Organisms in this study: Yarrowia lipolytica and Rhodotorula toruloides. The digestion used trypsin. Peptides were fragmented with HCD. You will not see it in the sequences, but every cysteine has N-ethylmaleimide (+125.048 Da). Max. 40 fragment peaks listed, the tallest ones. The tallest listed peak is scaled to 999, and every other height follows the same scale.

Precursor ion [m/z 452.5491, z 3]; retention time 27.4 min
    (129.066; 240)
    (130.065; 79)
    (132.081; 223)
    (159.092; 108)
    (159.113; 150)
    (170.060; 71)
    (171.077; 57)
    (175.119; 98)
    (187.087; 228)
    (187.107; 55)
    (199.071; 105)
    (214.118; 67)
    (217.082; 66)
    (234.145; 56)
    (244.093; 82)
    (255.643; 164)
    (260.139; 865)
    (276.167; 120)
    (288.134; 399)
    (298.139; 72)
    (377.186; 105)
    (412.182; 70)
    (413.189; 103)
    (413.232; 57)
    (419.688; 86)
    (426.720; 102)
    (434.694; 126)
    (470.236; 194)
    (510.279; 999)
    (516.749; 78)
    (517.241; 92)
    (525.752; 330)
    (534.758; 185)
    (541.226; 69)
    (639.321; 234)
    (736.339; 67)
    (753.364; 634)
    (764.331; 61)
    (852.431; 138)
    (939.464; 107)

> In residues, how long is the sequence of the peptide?
11 residues in total.

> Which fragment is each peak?
175.119 y1 +R | 276.167 y2 +T | 510.279 y4 +PH | 255.643 y4²⁺ | 639.321 y5 +E | 753.364 y6 +N | 377.186 y6²⁺ | 852.431 y7 +V | 426.720 y7²⁺ | 939.464 y8 +S | 470.236 y8²⁺ | 534.758 y9²⁺ +E | 288.134 b2 +TW | 736.339 y6-NH3 | 525.752 y9-H2O²⁺ | 260.139 a2 | 159.113 int. SV-CO | 187.107 int. SV | 199.071 int. ES-H2O | 214.118 int. VN | 217.082 int. ES | 244.093 int. NE | 159.092 imm W

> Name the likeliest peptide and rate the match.
* TWESVNEPHTR (prob. 99%)

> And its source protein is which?
Proteophosphoglycan ppg4 (AAT19DRAFT_13073, A0A2T0ADH0, Rhodotorula toruloides), residues 946 to 956; the same sequence is also encoded elsewhere (other genes: 1).